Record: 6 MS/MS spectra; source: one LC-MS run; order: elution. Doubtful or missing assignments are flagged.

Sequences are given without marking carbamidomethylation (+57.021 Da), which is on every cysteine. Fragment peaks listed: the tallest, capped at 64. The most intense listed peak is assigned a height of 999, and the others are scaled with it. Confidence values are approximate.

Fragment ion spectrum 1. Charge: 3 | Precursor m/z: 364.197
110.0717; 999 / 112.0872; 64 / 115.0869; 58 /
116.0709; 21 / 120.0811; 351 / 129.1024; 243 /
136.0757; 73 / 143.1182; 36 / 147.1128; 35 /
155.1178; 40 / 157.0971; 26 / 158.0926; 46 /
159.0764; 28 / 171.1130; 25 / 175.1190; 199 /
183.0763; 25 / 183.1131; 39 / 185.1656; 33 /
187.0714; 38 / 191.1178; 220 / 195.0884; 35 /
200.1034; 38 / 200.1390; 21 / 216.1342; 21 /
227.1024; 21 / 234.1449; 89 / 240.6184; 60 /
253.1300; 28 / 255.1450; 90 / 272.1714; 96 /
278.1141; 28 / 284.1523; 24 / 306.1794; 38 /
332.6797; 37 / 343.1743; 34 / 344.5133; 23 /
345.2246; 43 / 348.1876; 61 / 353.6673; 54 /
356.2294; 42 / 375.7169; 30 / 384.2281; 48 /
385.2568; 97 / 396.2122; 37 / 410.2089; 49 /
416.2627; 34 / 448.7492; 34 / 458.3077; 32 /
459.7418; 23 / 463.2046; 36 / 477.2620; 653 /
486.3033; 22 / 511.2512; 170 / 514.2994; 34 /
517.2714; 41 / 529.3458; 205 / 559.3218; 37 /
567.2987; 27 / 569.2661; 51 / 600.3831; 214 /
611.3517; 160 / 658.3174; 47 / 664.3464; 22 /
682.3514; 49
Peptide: HGERPELPR (0.99)
Peptide ends: one end was not made by the enzyme
Ions assigned:
Imm-H: 110.0717
y8 2+: 477.2620
y1: 175.1190
y5: 611.3517
y3: 385.2568
y2: 272.1714
y2-NH3: 255.1450
Imm-R-NH3: 112.0872
b4 2+: 240.6184
b6 2+: 353.6673
b7 2+: 410.2089
y6 2+: 384.2281
y1-NH3: 158.0926
internal GE: 187.0714
y5 2+: 306.1794
b4-NH3: 463.2046
b2: 195.0884
y4: 514.2994
internal GER: 343.1743
y7 2+: 448.7492
y6-NH3 2+: 375.7169
internal GE-CO: 159.0764
internal PE: 227.1024

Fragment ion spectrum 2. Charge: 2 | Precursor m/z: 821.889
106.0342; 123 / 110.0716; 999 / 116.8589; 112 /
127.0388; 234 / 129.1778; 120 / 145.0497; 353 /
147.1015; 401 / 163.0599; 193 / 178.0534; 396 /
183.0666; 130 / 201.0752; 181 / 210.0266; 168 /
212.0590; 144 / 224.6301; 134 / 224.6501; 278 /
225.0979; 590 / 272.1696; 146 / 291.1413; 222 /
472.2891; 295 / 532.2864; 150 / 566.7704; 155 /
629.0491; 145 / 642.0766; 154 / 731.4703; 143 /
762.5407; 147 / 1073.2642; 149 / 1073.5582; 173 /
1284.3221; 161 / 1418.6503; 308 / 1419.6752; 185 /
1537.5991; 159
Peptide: HSMGSAAASTPGDISPR via the M+1 peak (0.60) / none of these (0.40)
Ions assigned:
Imm-H: 110.0716
b2: 225.0979
y4: 472.2891
y2: 272.1696

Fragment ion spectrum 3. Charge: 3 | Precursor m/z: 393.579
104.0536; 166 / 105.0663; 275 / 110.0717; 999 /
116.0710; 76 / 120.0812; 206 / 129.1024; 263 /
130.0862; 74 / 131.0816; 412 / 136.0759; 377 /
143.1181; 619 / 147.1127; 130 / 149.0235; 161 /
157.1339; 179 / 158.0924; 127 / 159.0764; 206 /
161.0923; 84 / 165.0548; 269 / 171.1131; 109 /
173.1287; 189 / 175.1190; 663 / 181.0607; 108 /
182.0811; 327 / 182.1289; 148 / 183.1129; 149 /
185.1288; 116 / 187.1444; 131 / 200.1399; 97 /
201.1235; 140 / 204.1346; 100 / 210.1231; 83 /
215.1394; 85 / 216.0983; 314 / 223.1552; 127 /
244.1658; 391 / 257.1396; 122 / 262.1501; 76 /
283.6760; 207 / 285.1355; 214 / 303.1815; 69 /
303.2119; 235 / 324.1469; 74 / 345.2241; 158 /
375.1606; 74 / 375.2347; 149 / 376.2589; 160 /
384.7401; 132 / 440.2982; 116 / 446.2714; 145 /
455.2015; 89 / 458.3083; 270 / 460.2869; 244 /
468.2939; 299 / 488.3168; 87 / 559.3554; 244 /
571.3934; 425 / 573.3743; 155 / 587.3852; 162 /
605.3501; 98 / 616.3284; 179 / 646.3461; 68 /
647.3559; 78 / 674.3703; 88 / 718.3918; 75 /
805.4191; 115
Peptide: RTPLHIATLR via the M+1 peak (0.60) / none of these (0.40)
Ions assigned:
Imm-H: 110.0717
y1: 175.1190
b4: 468.2939
y4: 460.2869
y5: 573.3743
y1-NH3: 158.0924
a4: 440.2982
b5: 605.3501
b5 2+: 303.1815

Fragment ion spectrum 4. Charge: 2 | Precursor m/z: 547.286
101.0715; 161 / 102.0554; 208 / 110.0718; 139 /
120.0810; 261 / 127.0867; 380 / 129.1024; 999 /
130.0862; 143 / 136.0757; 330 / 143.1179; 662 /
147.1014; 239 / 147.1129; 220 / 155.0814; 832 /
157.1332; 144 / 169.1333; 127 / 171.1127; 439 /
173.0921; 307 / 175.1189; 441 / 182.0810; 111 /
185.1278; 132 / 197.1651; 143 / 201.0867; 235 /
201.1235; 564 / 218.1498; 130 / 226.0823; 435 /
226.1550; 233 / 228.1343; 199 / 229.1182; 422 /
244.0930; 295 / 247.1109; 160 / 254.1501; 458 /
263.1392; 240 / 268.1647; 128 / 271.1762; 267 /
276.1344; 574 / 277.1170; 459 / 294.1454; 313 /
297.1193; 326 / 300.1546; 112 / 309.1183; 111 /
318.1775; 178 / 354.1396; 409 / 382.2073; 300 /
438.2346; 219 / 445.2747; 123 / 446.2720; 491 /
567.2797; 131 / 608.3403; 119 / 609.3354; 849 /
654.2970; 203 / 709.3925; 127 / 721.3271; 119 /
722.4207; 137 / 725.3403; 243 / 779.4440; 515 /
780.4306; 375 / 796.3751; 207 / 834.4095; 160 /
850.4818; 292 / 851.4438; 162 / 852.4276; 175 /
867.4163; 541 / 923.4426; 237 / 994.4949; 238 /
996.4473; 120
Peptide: VAGDALEGYAK (0.90)
Ions assigned:
y1-H2O: 129.1024
a2: 143.1179
y2-NH3: 201.1235
b2: 171.1127
Imm-Y: 136.0757
y9: 923.4426
y1: 147.1129
y4: 438.2346
Imm-E: 102.0554
b3: 228.1343
y1-NH3: 130.0862
y5: 567.2797
y2: 218.1498
Looks chimeric with: ENAGLYGTIR, 2+, precursor 547.29. Ions: y1 175.1189, b2 244.0930, y4 446.2720, y5 609.3354, y6 722.4207, y7 779.4440, y8 850.4818

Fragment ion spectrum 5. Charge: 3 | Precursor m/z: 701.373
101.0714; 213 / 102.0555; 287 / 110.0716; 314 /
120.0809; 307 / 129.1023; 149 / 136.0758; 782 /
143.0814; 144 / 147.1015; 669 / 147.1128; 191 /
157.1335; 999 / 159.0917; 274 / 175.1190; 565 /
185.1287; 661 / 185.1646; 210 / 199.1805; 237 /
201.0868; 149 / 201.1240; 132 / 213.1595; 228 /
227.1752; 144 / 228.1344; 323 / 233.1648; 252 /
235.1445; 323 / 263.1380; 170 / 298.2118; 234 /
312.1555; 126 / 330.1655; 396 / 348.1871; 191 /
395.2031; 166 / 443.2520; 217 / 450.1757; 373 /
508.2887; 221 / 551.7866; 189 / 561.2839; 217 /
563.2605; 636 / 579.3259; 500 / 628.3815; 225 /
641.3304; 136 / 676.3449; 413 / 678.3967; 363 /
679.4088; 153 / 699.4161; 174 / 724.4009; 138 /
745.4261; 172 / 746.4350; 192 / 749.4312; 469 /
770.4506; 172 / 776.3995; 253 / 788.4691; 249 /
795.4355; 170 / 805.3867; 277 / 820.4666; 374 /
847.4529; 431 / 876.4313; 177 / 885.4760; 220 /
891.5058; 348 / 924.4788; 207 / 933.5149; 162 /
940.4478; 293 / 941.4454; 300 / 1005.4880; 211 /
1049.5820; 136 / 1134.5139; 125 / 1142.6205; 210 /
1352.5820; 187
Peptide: LDRLPEAEQSAAAAVALYGR via the M+1 peak (0.98)
Ions assigned:
Imm-Y: 136.0758
y1: 175.1190
y5: 579.3259
y7: 749.4312
y8: 820.4666
y6: 678.3967
y9: 891.5058
Imm-E: 102.0555
y4: 508.2887
b10-H2O 2+: 561.2839
Imm-Q: 101.0714
b8: 924.4788
b7: 795.4355
y3: 395.2031
b6: 724.4009
y11: 1049.5820
b12 2+: 641.3304
a2: 201.1240

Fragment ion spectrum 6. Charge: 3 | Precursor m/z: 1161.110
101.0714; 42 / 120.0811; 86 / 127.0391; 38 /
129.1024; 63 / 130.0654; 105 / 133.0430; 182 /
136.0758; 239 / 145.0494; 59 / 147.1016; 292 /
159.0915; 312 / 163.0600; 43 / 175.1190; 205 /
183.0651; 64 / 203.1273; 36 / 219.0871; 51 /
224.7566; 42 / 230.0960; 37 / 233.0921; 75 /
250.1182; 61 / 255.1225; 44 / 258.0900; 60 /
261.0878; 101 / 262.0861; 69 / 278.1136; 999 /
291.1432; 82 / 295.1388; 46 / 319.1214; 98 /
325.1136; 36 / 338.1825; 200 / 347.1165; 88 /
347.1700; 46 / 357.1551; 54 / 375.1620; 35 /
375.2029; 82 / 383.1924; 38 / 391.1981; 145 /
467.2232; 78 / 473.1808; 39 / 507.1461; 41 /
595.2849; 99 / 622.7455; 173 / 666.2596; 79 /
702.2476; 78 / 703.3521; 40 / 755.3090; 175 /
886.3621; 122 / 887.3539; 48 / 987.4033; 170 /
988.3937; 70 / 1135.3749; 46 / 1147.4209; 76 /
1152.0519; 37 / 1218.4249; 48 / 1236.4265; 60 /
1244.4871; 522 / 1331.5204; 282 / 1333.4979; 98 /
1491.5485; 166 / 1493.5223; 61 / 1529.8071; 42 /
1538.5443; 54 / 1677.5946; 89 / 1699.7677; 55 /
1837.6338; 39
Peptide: YNIPGSACNDCCLTCW(ox)CSPCTMCQEYR via the M+2 peak (0.45) / YNIP(ox)GSACNDCCLTCWCSPCTMCQEYR via the M+2 peak (0.45)
Too few site-determining ions to place the modification firmly.
Ions assigned under the best match:
b2: 278.1136
y9: 1244.4871
Imm-W: 159.0915
y10: 1331.5204
Imm-Y: 136.0758
y1: 175.1190
y2: 338.1825
Imm-C(cam): 133.0430
y5: 755.3090
y9 2+: 622.7455
y7: 987.4033
y11: 1491.5485
b3: 391.1981
y6: 886.3621
b2-NH3: 261.0878
y4: 595.2849
y10 2+: 666.2596
y3: 467.2232
y8: 1147.4209
internal TC: 262.0861
a2: 250.1182
internal PC: 258.0900
Imm-Q: 101.0714
internal PGSAC: 473.1808
internal PC-CO: 230.0960

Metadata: Sample source (organism): Chlamydomonas reinhardtii. The study asks how different transition zone proteins control the protein composition of cilia in Chlamydomonas reinhardtii. Cilia were isolated from wild type and three transition zone mutants (tctn1, cep290, nphp4) and profiled by label-free proteomics. Experimental condition: strain: 21gr (CC-1690, mt+); genotype: wild type; material: cilia. Protease used: trypsin. Instrument: Q Exactive HF; fragmentation: HCD.